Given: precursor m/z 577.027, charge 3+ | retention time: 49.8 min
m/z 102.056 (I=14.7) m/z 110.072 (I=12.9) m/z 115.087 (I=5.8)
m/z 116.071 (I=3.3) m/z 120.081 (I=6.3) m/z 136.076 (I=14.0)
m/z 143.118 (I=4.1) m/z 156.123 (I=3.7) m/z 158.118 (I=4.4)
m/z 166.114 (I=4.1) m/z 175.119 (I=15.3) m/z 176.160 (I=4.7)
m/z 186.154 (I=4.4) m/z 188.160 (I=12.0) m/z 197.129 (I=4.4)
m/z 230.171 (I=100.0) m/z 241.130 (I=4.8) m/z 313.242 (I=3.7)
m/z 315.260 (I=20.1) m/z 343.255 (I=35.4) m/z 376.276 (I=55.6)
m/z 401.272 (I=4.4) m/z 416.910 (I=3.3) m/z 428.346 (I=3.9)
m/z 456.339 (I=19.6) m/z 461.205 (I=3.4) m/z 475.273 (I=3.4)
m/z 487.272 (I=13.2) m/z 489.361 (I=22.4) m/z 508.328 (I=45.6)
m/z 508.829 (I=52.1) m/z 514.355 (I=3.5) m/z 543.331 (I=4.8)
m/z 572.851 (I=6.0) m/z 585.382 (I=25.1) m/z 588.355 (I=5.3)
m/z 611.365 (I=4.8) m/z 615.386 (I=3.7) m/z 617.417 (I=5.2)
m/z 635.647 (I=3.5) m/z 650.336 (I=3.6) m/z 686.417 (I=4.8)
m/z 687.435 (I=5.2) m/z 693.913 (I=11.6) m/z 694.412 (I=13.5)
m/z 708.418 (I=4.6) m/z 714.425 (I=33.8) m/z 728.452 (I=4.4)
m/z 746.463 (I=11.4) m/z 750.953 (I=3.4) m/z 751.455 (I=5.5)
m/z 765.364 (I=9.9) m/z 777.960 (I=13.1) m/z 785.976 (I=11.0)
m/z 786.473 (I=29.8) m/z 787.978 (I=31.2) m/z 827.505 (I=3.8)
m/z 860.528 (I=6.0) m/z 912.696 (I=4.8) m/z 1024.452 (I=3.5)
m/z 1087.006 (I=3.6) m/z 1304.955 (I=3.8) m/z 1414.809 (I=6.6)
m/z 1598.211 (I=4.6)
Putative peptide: [+229.1629]-IIEELREQLK[+229.1629]
Match probability: 99%
Bonds covered: 9 of 9
From protein: Uveal autoantigen with coiled-coil domains and ankyrin repeats (Uaca, Q8CGB3)
Location: 543-552
Organism: Mus musculus
Measured neutral mass: 1728.059 Da
Residues whose order the peaks leave open: none
Peak labels:
ion	m/z
y1	376.276
y2	489.361
y3	617.417
y4	746.463
y6(2+)	508.328
y7(2+)	572.851
y9(2+)	693.913
b1	343.255
b2	456.339
b3	585.382
b4	714.425
b5	827.505
y4-H2O	728.452
a1	315.260
a2	428.346
E immonium	102.056
intact tag	230.171
y6(2+)+i	508.829
y9(2+)+i	694.412

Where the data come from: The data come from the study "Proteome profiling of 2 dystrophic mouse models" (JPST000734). Organism: Mus musculus. Sample details: strain: C57BL/6 background; material: tibialis anterior muscle; health: mixed: healthy and Duchenne muscular dystrophy models; time: 80 weeks of age; multiplexed genotypes: wild type, mdx, mdx52 (3 mice each); fraction: IEF fraction 67. enzyme=trypsin. Peptides were fragmented with HCD and the spectra were recorded on Q Exactive.